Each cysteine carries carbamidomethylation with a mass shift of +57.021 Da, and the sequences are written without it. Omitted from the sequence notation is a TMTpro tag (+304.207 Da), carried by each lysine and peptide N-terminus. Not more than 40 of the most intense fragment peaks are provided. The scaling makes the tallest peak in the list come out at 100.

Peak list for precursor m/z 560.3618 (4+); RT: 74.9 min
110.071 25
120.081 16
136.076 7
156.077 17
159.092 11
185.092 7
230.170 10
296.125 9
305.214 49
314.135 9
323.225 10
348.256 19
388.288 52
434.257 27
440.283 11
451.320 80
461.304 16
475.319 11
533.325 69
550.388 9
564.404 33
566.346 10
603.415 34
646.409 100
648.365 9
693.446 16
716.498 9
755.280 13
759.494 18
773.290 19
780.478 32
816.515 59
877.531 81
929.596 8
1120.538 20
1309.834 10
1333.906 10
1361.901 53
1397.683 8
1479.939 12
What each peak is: 451.320 [y1], 564.404 [y2], 693.446 [y3], 780.478 [y4], 877.531 [y5], 1309.834 [y6], 1479.939 [y8], 434.257 [b1], 533.325 [b2], 646.409 [b3], 759.494 [b4], 816.515 [b5], 929.596 [b6], 1361.901 [b7], 1333.906 [a7], 185.092 [internal PS], 296.125 [internal PSE-H2O], 314.135 [internal PSE], 603.415 [internal GLK], 716.498 [internal LGLK], 305.214 [cleaved tag]
Candidate peptides:
1. EVLLGLKPSEIK (confidence 0.99)
Mods: only the fixed ones | Theoretical neutral mass: 2237.4180 Da | Mass error: +0.0 ppm | Intensity explained: 71% | Bond coverage: 11 of 11 | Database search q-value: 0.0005 | Protein: Rho guanine nucleotide exchange factor 12 (Arhgef12, Q5BMA6) | Protein positions: 776-787 | Taxon: Rattus norvegicus

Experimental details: The analysed material came from Rattus norvegicus. Sample conditions: material: hippocampus; time: aged (70 weeks old at start); tmt mix: ethanol gavage and water gavage rats; fraction: 16. The digestion used trypsin. The mass spectrometer was Q Exactive HF.